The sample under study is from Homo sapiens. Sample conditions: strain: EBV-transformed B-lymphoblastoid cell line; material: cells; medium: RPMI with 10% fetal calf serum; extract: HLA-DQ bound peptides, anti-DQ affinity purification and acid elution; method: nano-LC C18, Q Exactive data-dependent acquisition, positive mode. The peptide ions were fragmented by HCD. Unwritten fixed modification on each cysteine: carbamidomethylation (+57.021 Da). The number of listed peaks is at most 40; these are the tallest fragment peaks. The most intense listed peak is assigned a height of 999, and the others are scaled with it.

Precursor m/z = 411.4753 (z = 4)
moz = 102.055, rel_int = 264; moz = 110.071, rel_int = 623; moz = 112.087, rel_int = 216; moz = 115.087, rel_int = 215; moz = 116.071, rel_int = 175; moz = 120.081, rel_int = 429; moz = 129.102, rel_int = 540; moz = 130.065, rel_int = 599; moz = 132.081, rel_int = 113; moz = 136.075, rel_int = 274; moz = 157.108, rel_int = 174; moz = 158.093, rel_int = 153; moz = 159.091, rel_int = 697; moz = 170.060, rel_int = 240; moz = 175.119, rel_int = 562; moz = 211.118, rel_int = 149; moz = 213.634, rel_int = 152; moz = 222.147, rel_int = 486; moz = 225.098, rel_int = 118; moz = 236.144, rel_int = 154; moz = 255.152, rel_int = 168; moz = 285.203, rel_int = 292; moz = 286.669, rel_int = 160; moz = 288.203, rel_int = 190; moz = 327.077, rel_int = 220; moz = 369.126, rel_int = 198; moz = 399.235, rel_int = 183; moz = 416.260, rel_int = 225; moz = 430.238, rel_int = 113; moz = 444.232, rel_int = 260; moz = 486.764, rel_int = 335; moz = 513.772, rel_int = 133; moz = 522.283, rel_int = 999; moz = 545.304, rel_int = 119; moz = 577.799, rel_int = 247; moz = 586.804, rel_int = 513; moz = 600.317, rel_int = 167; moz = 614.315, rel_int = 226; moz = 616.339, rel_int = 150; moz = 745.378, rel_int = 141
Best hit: RKWEAAREAEQLR
Assignment confidence: 99%
Mods: none
Theoretical neutral mass: 1641.8699 Da
Backbone bonds with an ion: 10 of 12
Precursor neutral mass: 1641.872 Da
Order not fixed by the main ion series: R1-K2, A6-R7
Interpreted peaks: y1 = 175.119 | y2 = 288.203 | y3 = 416.260 | y4 = 545.304 | y5 = 616.339 | y6 = 745.378 | y8^2 = 486.764 | y9^2 = 522.283 | y10^2 = 586.804 | b2 = 285.203 | b3^2 = 236.144 | b10^2 = 614.315 | y1-H2O = 157.108 | y1-NH3 = 158.093 | y3-NH3 = 399.235 | y9-NH3^2 = 513.772 | y10-H2O^2 = 577.799 | E immonium = 102.055 | R-NH3 immonium = 112.087 | W immonium = 159.091